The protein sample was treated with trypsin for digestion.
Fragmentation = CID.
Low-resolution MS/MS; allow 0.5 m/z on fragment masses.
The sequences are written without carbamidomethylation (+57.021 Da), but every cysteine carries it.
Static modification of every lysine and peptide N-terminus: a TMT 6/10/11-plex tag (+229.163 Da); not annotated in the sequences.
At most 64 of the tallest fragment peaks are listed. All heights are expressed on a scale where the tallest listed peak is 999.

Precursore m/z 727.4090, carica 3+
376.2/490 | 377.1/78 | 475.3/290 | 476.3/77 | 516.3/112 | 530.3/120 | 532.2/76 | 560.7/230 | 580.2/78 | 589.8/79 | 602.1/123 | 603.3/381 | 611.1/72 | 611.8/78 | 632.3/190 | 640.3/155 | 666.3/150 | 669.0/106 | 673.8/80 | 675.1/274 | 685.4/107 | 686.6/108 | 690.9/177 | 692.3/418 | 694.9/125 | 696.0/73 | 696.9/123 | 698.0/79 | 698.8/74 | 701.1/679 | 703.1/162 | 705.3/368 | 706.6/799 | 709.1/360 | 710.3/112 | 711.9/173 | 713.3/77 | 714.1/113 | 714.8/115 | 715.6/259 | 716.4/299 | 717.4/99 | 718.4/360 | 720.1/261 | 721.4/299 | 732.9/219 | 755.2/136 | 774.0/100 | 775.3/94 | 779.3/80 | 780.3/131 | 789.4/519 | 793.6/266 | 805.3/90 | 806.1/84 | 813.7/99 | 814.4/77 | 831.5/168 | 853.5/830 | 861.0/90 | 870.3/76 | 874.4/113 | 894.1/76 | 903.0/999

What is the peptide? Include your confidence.
FLHTYSAATQDLQVK
Certainty: 99%

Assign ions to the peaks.
376.2 [y1] | 475.3 [y2] | 476.3 [y2 isotope] | 560.7 [b8++] | 603.3 [y3] | 716.4 [y4] | 717.4 [y4 isotope] | 721.4 [precursor-H2O+++] | 732.9 [b11++] | 789.4 [b12++] | 814.4 [y5-NH3] | 831.5 [y5] | 853.5 [b13++] | 903.0 [b14++ or y14++]